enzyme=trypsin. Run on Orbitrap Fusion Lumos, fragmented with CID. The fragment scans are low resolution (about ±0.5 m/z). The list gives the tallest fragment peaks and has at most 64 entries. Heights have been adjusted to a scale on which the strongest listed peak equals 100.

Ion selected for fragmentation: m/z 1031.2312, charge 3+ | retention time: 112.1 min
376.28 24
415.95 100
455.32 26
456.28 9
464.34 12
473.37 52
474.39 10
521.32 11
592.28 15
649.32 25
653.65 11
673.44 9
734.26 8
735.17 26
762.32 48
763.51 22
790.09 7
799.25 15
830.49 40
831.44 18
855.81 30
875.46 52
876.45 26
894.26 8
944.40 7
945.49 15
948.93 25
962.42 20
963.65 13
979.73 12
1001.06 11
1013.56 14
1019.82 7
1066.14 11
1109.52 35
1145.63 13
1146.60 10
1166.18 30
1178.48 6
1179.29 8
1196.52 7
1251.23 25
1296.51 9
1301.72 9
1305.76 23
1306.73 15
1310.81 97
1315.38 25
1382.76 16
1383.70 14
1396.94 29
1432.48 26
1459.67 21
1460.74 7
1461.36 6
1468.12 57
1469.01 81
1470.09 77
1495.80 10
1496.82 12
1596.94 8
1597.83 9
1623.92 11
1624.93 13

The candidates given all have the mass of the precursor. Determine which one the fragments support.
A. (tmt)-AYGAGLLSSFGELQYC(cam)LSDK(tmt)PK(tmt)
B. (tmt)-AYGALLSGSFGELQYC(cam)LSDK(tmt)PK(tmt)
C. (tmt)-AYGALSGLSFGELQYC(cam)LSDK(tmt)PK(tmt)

Answer: A
Matched b and y ions stand at 26 for A, 22 for B and 22 for C.

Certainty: confident, 99%
Fragment annotation: 376.28 = y1 | 473.37 = y2 | 830.49 = y3 | 415.95 = y3(2+) | 945.49 = y4 | 1145.63 = y6 | 1305.76 = y7 | 653.65 = y7(2+) | 1469.01 = y8 | 735.17 = y8(2+) | 1596.94 = y9 | 799.25 = y9(2+) | 855.81 = y10(2+) | 948.93 = y12(2+) | 1109.52 = y15(2+) | 464.34 = b2 | 521.32 = b3 | 592.28 = b4 | 649.32 = b5 | 762.32 = b6 | 875.46 = b7 | 962.42 = b8 | 1196.52 = b10 | 1382.76 = b12 | 1495.80 = b13 | 1623.92 = b14 | 894.26 = b15(2+) | 455.32 = y2-18 | 790.09 = y9-18(2+) | 944.40 = b8-18 | 1178.48 = b10-18 | 456.28 = y2-18 iso1 | 474.39 = y2 iso1 | 763.51 = b6 iso1 | 831.44 = y3 iso1 | 876.45 = b7 iso1 | 1146.60 = y6 iso1 | 1306.73 = y7 iso1 | 1383.70 = b12 iso1 | 1470.09 = y8 iso1 | 1597.83 = y9 iso1 | 1624.93 = b14 iso1